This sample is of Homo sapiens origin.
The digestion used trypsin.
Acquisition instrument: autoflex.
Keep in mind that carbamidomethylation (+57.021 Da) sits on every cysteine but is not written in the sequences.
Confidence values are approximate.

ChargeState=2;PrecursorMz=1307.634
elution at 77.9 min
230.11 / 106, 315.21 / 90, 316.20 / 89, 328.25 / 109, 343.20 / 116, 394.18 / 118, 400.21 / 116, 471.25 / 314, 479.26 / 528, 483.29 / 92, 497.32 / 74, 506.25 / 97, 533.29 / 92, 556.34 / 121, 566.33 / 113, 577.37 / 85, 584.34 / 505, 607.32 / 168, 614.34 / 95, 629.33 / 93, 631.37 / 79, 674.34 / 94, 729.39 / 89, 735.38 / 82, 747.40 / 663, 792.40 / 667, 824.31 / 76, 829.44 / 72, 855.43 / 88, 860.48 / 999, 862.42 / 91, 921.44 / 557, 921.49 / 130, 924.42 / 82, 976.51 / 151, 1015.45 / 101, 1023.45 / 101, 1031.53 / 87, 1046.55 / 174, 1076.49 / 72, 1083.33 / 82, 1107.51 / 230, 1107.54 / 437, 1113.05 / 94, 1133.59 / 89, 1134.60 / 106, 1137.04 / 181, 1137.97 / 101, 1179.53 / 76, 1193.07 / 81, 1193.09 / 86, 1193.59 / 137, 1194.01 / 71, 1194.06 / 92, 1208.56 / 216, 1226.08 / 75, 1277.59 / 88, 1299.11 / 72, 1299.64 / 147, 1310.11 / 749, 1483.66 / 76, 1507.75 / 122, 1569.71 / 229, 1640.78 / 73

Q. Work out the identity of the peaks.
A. 479.26 -> y4, 607.32 -> y5 +Q, 735.38 -> y6 +Q, 792.40 -> y7 +G, 921.44 -> y8 +E, 1107.51 -> y9 +W, 1208.56 -> y10 +T, 1193.07 -> y21++, 343.20 -> b3 +TQL, 471.25 -> b5 +GA, 584.34 -> b6 +I, 747.40 -> b7 +Y, 860.48 -> b8 +I, 1046.55 -> b10 +DA, 1133.59 -> b11 +S, 1507.75 -> b14 +CLT, 566.33 -> b6-H2O, 729.39 -> b7-H2O, 315.21 -> a3, 1299.11 -> precursor-NH3++, 1134.60 -> b11 isotope

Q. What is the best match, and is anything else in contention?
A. TQLGAIYIDASCLTWEGQQFQGK, probability 99%

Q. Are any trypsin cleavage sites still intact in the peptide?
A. Missed sites: 0.

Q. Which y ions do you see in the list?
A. y4, y5, y6, y7, y8, y9, y10 and y21.